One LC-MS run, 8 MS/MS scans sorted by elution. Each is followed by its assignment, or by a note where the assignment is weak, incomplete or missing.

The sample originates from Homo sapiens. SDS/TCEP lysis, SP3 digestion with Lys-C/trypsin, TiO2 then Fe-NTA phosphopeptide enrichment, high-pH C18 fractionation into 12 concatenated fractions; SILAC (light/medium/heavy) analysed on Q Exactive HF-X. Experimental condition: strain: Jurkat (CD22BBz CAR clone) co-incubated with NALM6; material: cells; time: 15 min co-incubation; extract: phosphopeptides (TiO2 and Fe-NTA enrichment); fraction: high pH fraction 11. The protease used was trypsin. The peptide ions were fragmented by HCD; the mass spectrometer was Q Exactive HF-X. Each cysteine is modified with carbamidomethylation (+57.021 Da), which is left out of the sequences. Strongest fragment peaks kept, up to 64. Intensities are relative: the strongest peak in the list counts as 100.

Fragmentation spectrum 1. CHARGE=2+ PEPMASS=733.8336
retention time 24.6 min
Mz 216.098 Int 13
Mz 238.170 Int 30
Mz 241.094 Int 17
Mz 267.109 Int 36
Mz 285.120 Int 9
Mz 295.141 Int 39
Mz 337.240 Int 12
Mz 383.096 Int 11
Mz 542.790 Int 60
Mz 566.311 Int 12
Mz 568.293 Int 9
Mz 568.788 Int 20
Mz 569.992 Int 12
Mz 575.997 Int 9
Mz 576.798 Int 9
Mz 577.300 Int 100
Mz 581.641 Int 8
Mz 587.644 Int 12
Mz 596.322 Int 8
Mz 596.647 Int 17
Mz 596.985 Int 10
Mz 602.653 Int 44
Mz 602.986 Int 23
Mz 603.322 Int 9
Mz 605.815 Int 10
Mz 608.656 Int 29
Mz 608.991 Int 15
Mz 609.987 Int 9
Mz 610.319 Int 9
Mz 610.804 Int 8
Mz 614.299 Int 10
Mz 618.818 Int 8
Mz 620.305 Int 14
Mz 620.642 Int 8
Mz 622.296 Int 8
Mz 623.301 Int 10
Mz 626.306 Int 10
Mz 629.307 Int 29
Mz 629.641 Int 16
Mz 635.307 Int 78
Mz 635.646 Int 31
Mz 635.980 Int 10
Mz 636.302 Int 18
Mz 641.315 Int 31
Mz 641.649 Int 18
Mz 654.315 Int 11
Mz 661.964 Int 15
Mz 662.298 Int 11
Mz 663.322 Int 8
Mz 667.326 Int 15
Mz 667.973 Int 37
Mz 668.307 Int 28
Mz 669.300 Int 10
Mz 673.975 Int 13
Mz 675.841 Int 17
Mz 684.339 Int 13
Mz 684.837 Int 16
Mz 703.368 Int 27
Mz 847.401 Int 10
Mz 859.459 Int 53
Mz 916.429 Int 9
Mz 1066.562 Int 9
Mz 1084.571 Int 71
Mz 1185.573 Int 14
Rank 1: NTS(+79.97)PQGVHNDVSK(+4.03) (prob. 99%)
Peaks accounted for: [(216.098, "b2"), (238.170, "y2"), (285.120, "b3-H3PO4"), (337.240, "y3"), (383.096, "b3"), (542.790, "y10++"), (566.311, "y5"), (577.300, "y11-H3PO4++"), (703.368, "y6"), (859.459, "y8"), (1066.562, "y10-H2O"), (1084.571, "y10")]

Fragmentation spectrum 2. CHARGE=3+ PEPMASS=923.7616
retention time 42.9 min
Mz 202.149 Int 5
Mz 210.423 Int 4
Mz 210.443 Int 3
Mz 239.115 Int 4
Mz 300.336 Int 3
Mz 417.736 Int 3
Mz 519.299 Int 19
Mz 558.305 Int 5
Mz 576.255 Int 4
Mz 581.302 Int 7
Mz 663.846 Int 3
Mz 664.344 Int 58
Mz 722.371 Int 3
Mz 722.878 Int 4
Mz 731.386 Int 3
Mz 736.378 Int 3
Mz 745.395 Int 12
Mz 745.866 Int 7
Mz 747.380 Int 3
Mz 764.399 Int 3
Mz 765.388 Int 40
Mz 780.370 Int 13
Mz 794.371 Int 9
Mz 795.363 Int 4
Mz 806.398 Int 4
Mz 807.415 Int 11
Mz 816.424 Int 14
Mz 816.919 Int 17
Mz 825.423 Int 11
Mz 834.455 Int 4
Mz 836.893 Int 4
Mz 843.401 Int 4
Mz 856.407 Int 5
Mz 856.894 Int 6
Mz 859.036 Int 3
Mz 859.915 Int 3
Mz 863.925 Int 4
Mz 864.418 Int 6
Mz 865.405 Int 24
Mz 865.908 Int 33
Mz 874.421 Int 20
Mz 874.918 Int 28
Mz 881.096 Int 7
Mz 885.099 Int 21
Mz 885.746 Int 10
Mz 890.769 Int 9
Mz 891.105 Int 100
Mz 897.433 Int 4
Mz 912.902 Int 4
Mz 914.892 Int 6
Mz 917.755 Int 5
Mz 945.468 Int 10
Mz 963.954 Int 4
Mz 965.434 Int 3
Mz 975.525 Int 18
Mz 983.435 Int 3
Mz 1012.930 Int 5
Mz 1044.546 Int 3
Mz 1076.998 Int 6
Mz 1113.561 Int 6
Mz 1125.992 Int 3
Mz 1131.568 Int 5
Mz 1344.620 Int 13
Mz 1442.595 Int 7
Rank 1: R(+6.02)R(+6.02)EEGPPPPSPDGASS(+79.97)DAEPEPPSGR(+6.02) (prob. 50%) / R(+6.02)R(+6.02)EEGPPPPSPDGAS(+79.97)SDAEPEPPSGR(+6.02) (prob. 40%)
The peaks do not settle the modification site.
Peaks accounted for (best match): [(417.736, "b7++"), (519.299, "y5"), (558.305, "b10++"), (664.344, "b12++"), (745.395, "y7"), (806.398, "b16-H3PO4++"), (834.455, "b7"), (891.105, "precursor-H3PO4+++"), (912.902, "b17++"), (917.755, "precursor-H2O+++"), (945.468, "y9"), (963.954, "b19-H3PO4++"), (1076.998, "b21-H3PO4++"), (1125.992, "b21++"), (1344.620, "y14-H3PO4"), (1442.595, "y14")]

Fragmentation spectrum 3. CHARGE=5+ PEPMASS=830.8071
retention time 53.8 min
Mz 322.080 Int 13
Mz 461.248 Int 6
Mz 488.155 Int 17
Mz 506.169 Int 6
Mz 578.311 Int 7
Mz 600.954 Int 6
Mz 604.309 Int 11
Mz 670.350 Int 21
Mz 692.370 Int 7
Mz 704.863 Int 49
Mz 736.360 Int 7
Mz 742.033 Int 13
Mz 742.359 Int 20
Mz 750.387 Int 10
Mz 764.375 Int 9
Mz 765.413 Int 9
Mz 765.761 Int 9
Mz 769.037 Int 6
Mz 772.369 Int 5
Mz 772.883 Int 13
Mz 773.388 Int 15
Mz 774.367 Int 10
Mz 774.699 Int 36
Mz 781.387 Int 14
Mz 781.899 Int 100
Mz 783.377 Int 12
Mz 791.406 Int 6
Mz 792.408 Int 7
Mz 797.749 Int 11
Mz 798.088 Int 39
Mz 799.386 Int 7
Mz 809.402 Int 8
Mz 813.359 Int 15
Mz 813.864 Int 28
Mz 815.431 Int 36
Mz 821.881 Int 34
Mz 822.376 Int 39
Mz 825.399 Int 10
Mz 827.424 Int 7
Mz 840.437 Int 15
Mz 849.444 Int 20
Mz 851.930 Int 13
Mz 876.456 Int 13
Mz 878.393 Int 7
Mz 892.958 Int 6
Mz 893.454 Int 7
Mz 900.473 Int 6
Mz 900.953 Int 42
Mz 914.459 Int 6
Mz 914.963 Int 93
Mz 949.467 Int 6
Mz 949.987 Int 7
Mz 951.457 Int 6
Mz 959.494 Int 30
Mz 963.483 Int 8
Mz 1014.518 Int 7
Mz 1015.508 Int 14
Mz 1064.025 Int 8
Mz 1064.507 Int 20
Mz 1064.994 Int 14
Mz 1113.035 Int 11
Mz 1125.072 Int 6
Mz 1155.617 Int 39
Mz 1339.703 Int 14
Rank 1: SPR(+6.02)PQQDPAR(+6.02)PQEPTMPPPETPSEGR(+6.02)QPS(+79.97)PSPSPTER(+6.02) (prob. 55%) / SPR(+6.02)PQQDPAR(+6.02)PQEPTMPPPETPS(+79.97)EGR(+6.02)QPSPSPSPTER(+6.02) (prob. 25%) / SPR(+6.02)PQQDPAR(+6.02)PQEPTMPPPET(+79.97)PSEGR(+6.02)QPSPSPSPTER(+6.02) (prob. 5%) / something unlisted (prob. 15%)
The peaks do not settle the modification site.
Peaks accounted for (best match): [(600.954, "y16+++"), (692.370, "y6"), (742.359, "y20+++"), (750.387, "b13++"), (774.699, "y21+++"), (840.437, "b15-H2O++"), (849.444, "b15++"), (851.930, "y16-H3PO4++"), (876.456, "y8"), (914.963, "b16++"), (951.457, "y17++"), (963.483, "b17++"), (1015.508, "y19-H3PO4++"), (1064.025, "y20-H3PO4++"), (1064.507, "y19++"), (1113.035, "y20++"), (1125.072, "b20++")]

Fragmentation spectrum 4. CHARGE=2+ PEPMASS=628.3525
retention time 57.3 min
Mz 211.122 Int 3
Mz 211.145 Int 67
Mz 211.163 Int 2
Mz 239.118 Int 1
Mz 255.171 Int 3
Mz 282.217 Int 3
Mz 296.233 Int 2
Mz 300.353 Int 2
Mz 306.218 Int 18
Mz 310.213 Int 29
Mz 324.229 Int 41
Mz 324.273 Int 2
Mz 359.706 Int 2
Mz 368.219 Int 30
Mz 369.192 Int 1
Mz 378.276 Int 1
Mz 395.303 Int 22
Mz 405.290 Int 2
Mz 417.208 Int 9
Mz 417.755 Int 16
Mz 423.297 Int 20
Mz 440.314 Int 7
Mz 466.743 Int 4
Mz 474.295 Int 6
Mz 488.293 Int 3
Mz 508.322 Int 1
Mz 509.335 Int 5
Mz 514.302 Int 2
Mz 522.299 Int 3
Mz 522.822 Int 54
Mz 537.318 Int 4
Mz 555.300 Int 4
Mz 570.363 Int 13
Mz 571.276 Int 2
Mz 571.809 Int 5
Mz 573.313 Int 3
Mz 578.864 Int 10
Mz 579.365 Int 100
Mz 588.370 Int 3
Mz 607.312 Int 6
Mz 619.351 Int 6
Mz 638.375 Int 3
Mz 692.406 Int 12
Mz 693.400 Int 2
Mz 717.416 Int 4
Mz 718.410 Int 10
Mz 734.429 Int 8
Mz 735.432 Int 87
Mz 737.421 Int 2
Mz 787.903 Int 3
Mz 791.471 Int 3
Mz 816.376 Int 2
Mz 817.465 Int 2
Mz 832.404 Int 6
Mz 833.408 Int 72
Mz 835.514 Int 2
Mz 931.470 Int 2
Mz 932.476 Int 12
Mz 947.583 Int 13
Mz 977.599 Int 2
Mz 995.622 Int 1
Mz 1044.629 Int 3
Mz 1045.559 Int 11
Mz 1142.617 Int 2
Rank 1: LPLVPES(+79.97)PR(+6.02)R(+6.02) (prob. 99%)
Peaks accounted for: [(211.145, "b2"), (296.233, "a3"), (306.218, "b3-H2O"), (310.213, "internal-PLV"), (324.229, "b3"), (368.219, "y6-H3PO4++"), (395.303, "a4"), (405.290, "b4-H2O"), (417.208, "y6++"), (417.755, "y7-H3PO4++"), (423.297, "b4"), (440.314, "y3"), (466.743, "y7++"), (474.295, "y8-H3PO4++"), (509.335, "y4-H3PO4"), (522.822, "y9-H3PO4++"), (571.809, "y9++"), (579.365, "precursor-H3PO4++"), (607.312, "y4"), (619.351, "precursor-H2O++"), (638.375, "y5-H3PO4"), (718.410, "b7-H3PO4"), (735.432, "y6-H3PO4"), (833.408, "y6"), (932.476, "y7"), (947.583, "y8-H3PO4"), (1044.629, "y9-H3PO4"), (1045.559, "y8"), (1142.617, "y9")]

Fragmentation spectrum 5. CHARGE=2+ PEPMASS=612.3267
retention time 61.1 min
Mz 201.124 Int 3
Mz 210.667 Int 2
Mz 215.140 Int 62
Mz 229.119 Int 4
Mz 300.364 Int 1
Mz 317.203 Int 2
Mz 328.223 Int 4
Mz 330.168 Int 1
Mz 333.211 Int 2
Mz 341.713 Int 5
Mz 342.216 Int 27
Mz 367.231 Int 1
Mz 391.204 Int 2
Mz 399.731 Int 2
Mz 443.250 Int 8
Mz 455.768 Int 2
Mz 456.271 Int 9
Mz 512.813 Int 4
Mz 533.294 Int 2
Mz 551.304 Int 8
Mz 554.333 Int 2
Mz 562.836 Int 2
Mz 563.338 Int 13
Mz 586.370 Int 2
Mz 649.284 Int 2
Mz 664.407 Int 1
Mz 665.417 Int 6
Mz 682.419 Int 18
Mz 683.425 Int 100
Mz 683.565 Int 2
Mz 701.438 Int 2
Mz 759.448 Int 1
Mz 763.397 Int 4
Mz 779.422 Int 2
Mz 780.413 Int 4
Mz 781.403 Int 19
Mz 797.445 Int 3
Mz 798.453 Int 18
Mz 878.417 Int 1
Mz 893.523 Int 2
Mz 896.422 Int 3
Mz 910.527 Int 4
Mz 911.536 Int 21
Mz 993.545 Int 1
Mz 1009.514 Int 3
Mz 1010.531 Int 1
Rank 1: TLLDPGR(+6.02)FS(+79.97)K(+4.03) (prob. 99%)
Peaks accounted for: [(201.124, "internal-LD-CO"), (215.140, "b2"), (229.119, "internal-LD"), (317.203, "internal-PGR(+6.02)"), (328.223, "b3"), (342.216, "y6-H3PO4++"), (367.231, "y3-H3PO4"), (391.204, "y6++"), (399.731, "y7-H3PO4++"), (443.250, "b4"), (456.271, "y8-H3PO4++"), (512.813, "y9-H3PO4++"), (563.338, "precursor-H3PO4++"), (586.370, "y5-H3PO4"), (683.425, "y6-H3PO4"), (759.448, "b7"), (763.397, "y6-H2O"), (781.403, "y6"), (798.453, "y7-H3PO4"), (878.417, "y7-H2O"), (896.422, "y7"), (911.536, "y8-H3PO4"), (1009.514, "y8")]

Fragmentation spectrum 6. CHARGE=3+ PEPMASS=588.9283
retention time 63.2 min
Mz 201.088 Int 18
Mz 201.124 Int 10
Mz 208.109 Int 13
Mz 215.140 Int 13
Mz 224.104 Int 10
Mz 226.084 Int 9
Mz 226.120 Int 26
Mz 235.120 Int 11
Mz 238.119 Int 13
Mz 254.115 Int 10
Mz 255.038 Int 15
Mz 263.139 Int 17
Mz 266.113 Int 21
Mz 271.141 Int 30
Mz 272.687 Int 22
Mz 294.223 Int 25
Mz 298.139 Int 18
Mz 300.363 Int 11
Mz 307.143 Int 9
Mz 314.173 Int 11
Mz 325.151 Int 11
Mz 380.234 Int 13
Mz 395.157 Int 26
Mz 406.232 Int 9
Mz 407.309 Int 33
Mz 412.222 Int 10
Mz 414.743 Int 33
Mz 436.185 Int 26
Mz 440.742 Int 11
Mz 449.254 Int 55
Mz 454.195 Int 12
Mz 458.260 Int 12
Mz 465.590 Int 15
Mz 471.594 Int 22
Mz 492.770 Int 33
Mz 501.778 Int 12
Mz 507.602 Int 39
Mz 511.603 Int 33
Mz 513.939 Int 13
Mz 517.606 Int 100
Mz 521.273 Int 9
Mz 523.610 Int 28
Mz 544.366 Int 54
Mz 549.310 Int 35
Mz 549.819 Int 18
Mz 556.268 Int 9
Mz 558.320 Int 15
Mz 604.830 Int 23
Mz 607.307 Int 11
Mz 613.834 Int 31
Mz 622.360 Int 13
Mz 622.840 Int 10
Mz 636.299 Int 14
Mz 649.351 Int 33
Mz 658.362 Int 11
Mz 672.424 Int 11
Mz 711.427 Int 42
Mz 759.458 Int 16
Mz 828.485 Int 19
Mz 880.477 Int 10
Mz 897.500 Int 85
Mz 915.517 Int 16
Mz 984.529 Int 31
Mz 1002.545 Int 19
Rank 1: SS(+79.97)PAELSSS(+79.97)SQHLLR(+6.02) (prob. 75%) / S(+79.97)SPAELSSS(+79.97)SQHLLR(+6.02) (prob. 20%)
The peaks do not settle the modification site.
Peaks accounted for (best match): [(254.115, "b3-H3PO4"), (255.038, "b2"), (272.687, "y4++"), (294.223, "y2"), (298.139, "internal-PAE"), (314.173, "internal-AEL"), (325.151, "b4-H3PO4"), (380.234, "y6++"), (407.309, "y3"), (414.743, "y7-H3PO4++"), (454.195, "b5-H3PO4"), (458.260, "y8-H3PO4++"), (501.778, "y9-H3PO4++"), (544.366, "y4"), (556.268, "precursor-H3PO4+++"), (558.320, "y10-H3PO4++"), (607.307, "y10++"), (622.840, "y11-H3PO4++"), (658.362, "y12-H3PO4++"), (672.424, "y5"), (759.458, "y6"), (828.485, "y7-H3PO4"), (915.517, "y8-H3PO4"), (1002.545, "y9-H3PO4")]

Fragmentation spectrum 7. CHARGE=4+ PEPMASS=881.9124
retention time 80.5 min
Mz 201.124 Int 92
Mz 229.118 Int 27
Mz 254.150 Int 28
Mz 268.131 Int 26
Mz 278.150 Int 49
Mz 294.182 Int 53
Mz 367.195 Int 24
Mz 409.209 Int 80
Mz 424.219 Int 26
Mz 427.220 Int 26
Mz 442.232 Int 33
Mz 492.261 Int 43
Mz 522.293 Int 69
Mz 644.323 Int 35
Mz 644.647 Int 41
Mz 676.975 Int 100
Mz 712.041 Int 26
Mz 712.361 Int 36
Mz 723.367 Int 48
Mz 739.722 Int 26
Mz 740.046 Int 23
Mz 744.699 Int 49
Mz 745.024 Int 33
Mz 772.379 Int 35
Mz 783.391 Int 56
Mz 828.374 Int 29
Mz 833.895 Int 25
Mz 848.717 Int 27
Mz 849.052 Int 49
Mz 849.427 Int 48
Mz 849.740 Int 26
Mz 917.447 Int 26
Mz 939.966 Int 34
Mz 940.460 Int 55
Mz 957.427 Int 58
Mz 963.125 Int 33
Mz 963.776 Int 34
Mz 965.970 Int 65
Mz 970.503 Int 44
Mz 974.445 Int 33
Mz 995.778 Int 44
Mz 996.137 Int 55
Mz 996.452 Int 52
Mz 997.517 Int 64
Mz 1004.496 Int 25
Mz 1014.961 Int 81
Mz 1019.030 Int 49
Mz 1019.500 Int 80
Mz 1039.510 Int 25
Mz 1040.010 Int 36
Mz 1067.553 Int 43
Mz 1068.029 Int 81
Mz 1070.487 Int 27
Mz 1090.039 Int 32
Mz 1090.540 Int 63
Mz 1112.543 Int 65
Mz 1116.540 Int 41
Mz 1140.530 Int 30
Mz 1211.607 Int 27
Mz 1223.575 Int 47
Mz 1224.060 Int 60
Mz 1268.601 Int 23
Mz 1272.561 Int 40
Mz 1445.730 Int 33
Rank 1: DLPTIPGVTSPSSDEPPM(+15.99)EASQSHLR(+6.02)NS(+79.97)PEDK(+4.03) (prob. 30%) / DLPTIPGVTSPSSDEPPM(+15.99)EAS(+79.97)QSHLR(+6.02)NSPEDK(+4.03) (prob. 15%) / DLPTIPGVTSPSSDEPPM(+15.99)EASQS(+79.97)HLR(+6.02)NSPEDK(+4.03) (prob. 10%) / something unlisted (prob. 45%)
The peaks do not settle the modification site.
Peaks accounted for (best match): [(201.124, "a2"), (229.118, "b2"), (254.150, "internal-PGV"), (409.209, "b4-H2O"), (427.220, "b4"), (442.232, "internal-PGVTS"), (492.261, "y4"), (522.293, "b5-H2O"), (676.975, "y17+++"), (917.447, "y16-H3PO4++"), (957.427, "y16-H2O++"), (965.970, "y17-H3PO4++"), (995.778, "y27+++"), (1014.961, "y17++"), (1223.575, "y22-H3PO4++"), (1272.561, "y22++")]

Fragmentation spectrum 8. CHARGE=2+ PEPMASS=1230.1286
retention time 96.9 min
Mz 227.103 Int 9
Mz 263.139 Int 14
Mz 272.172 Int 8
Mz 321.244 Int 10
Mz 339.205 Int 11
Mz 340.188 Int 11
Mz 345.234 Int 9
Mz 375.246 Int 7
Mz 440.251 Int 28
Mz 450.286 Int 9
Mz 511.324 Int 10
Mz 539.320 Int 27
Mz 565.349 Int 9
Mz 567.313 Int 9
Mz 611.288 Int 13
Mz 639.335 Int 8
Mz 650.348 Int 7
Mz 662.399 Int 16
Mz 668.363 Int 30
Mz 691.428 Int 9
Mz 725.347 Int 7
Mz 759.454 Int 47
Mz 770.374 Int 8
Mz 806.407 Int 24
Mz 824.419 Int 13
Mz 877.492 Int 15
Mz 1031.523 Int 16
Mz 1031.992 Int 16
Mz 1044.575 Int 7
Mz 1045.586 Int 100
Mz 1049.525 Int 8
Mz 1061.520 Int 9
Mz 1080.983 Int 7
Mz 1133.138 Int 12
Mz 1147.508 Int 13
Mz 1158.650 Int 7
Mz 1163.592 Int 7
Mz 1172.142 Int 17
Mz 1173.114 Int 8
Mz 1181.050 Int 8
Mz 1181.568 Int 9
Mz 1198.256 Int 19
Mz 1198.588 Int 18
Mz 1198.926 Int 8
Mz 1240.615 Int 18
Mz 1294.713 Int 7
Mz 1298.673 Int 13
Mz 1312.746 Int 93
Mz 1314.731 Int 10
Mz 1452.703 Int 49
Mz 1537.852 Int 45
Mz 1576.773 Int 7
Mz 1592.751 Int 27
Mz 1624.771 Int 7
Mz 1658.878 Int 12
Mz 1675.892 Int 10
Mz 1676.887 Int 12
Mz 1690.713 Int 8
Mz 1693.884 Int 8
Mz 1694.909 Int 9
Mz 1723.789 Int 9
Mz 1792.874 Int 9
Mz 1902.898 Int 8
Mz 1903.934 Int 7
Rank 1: TPIQVESS(+79.97)PQPGLPAGEQLEGLK(+4.03) (prob. 85%) / TPIQVES(+79.97)SPQPGLPAGEQLEGLK(+4.03) (prob. 15%)
The peaks do not settle the modification site.
Peaks accounted for (best match): [(321.244, "y3"), (339.205, "internal-PIQ"), (440.251, "b4"), (450.286, "y4"), (511.324, "a5"), (539.320, "b5"), (567.313, "internal-PIQVE"), (650.348, "b6-H2O"), (668.363, "b6"), (691.428, "y6"), (824.419, "b8-H3PO4"), (877.492, "y8"), (1045.586, "y10"), (1049.525, "b10-H3PO4"), (1147.508, "b10"), (1312.746, "y13"), (1537.852, "y15"), (1902.898, "y18-H2O")]